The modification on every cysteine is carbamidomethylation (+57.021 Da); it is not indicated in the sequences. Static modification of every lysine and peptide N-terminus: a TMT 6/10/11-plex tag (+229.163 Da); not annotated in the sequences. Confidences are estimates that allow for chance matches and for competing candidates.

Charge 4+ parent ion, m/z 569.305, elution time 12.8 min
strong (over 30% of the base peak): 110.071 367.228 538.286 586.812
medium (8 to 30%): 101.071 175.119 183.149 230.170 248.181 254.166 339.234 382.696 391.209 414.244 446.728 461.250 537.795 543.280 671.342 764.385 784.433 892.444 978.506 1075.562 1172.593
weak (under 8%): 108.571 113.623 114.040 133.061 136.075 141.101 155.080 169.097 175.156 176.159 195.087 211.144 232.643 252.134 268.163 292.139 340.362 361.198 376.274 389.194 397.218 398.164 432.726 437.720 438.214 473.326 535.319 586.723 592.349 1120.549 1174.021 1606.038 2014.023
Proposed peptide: HPAGGDQPLPPGHIQEPAAR
How sure: 99%
Calculated mass: 2273.1868 Da
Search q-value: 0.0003
Neutral mass: 2273.191 Da
Residues the ladder does not order: G5-D6, P8-L9, P17-A19
Fragment ions:
- 101.071: immonium Q
- 110.071: immonium H
- 141.101: internal PA-28
- 155.080: internal PG
- 169.097: internal PA
- 175.119: y(1)
- 183.149: internal PL-28
- 195.087: internal GH
- 211.144: internal PL
- 230.170: intact tag
- 232.643: b(2)^2
- 252.134: internal PPG
- 268.163: b(3)^2
- 292.139: internal PGH
- 339.234: a(1)
- 367.228: b(1)
- 382.696: b(6)^2
- 389.194: internal PPGH
- 397.218: y(4)-17
- 398.164: internal GDQP
- 414.244: y(4)
- 437.720: b(7)-18^2
- 438.214: b(7)-17^2
- 446.728: b(7)^2
- 461.250: y(8)^2
- 535.319: b(3)
- 538.286: y(10)^2
- 543.280: y(5)
- 586.812: y(11)^2
- 592.349: b(4)
- 671.342: y(6)
- 764.385: b(6)
- 784.433: y(7)
- 892.444: b(7)
- 978.506: y(9)
- 1075.562: y(10)

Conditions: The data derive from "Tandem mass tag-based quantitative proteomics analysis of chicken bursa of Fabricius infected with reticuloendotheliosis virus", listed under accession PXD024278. Sample organism: Gallus gallus. Sample conditions: strain: specific-pathogen-free chicken; material: bursa of Fabricius; fraction: 8. Enzymatic digestion was performed using trypsin. Measured on Q Exactive Plus (HCD).